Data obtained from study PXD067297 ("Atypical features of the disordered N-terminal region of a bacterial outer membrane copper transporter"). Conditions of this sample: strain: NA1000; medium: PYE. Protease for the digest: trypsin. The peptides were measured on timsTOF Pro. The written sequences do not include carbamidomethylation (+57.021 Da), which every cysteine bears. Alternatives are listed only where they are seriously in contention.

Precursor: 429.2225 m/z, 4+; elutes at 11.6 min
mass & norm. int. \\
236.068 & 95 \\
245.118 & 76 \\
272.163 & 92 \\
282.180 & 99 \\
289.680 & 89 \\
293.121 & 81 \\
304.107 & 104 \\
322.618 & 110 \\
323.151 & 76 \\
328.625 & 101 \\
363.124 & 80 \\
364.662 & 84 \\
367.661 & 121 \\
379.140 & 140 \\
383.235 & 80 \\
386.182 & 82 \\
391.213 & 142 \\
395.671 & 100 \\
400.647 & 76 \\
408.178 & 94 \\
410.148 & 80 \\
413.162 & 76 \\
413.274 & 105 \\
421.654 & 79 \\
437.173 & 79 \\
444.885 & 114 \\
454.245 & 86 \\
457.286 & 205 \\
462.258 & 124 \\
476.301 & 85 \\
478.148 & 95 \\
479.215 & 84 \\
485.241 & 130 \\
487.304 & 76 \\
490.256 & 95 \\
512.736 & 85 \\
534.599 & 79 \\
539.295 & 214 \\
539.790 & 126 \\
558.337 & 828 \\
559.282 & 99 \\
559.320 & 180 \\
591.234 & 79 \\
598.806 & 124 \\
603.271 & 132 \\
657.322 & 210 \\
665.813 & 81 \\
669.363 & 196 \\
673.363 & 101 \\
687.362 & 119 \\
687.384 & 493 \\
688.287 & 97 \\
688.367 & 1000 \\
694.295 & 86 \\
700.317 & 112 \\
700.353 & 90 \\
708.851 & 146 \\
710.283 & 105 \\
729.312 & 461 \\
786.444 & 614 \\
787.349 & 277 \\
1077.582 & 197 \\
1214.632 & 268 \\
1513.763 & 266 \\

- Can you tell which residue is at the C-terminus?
  R, arginine.

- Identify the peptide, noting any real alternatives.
  * ISPSDHGPHVETGKPR | 0.99

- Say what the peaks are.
  y4 457.286; y5 558.337; y6 687.384; y7 786.444; y8 2+ 462.258; y10 1077.582; y10 2+ 539.295; y11 1214.632; y13 2+ 708.851; y14 1513.763; b11 3+ 386.182; y3-NH3 383.235; y6-H2O 669.363; y11-H2O 2+ 598.806; internal-GPHV 391.213

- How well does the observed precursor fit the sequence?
  The computed m/z is 429.2221; the error is therefore +0.9 ppm.

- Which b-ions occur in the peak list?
  b11.

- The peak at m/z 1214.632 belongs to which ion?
  Peak m/z 1214.632 -> y11: the last 11 residues (HGPHVETGKPR), charge 1+.

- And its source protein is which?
  DUF2939 domain-containing protein (CCNA_01828, A0A0H3C8W7), residues 121 to 136.